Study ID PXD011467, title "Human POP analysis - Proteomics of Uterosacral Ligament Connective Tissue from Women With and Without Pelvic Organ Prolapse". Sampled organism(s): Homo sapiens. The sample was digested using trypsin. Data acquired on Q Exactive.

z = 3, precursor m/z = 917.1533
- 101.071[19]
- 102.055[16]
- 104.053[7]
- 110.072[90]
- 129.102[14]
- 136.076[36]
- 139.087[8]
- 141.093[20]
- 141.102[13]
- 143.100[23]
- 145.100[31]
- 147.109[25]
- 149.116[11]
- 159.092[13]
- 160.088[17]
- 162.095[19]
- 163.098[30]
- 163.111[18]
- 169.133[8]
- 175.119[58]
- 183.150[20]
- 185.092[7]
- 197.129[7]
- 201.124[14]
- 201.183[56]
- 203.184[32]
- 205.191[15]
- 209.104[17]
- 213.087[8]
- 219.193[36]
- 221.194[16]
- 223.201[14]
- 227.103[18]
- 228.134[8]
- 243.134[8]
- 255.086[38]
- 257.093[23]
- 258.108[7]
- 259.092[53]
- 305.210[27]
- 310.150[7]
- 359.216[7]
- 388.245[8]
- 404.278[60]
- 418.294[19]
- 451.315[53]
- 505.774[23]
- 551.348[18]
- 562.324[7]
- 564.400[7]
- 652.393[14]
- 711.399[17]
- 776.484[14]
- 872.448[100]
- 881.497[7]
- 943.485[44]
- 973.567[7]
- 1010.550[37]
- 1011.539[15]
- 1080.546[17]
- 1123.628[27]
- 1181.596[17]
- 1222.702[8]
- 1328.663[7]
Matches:
- (+304.21)-VFTTQELVQAFTHAPATLEADR - 99%
Mods: an iTRAQ 8-plex tag on the N-terminus
Elemental formula: C116[13C]7H193N32[15N]O38
Calculated mass: 2748.4389 Da
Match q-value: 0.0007
From protein: Activator of 90 kDa heat shock protein ATPase homolog 1 (AHSA1, O95433)
Order taken from the database: T4-Q5, Q9-A10, P15-D21
Assignments: 175.119: y1; 872.448: y8; 943.485: y9; 1080.546: y10; 1181.596: y11; 1328.663: y12; 404.278: b1; 551.348: b2; 652.393: b3; 881.497: b5; 1010.550: b6; 1123.628: b7; 1222.702: b8; 310.150: THA internal; 101.071: Imm-Q; 102.055: Imm-E; 110.072: Imm-H